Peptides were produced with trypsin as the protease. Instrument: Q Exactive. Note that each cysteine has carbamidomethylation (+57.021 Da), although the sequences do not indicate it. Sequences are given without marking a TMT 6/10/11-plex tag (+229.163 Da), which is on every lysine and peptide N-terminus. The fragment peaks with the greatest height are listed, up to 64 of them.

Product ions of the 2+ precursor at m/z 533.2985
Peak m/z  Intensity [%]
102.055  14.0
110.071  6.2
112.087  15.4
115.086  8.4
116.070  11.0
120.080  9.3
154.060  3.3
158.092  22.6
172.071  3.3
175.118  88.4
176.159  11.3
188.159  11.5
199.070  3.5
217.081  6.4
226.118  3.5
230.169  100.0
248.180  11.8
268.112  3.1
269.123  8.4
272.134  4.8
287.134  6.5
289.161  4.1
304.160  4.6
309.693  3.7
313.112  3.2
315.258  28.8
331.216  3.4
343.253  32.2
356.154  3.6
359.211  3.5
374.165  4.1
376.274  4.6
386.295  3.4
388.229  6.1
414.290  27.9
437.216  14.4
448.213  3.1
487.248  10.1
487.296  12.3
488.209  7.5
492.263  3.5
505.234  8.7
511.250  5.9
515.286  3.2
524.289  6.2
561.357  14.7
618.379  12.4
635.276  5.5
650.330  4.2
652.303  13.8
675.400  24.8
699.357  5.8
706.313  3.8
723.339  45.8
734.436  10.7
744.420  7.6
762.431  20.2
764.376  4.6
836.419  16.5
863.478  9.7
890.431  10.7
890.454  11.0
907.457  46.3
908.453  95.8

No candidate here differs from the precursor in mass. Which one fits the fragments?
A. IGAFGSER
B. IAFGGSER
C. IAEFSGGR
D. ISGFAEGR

Pick B, IAFGGSER.

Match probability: 99%
Peak annotations: 175.118 (y1+); 304.160 (y2+); 448.213 (y4+); 505.234 (y5+); 652.303 (y6+); 723.339 (y7+); 343.253 (b1+); 414.290 (b2+); 561.357 (b3+); 618.379 (b4+); 675.400 (b5+); 762.431 (b6+); 158.092 (y1-NH3+); 287.134 (y2-NH3+); 374.165 (y3-NH3+); 488.209 (y5-NH3+); 635.276 (y6-NH3+); 706.313 (y7-NH3+); 744.420 (b6-H2O+); 315.258 (a1+); 386.295 (a2+); 734.436 (a6+); 524.289 (precursor-H2O++); 199.070 (internal SE-H2O); 217.081 (internal SE); 102.055 (immonium E); 112.087 (immonium R-NH3); 120.080 (immonium F); 230.169 (tag ion)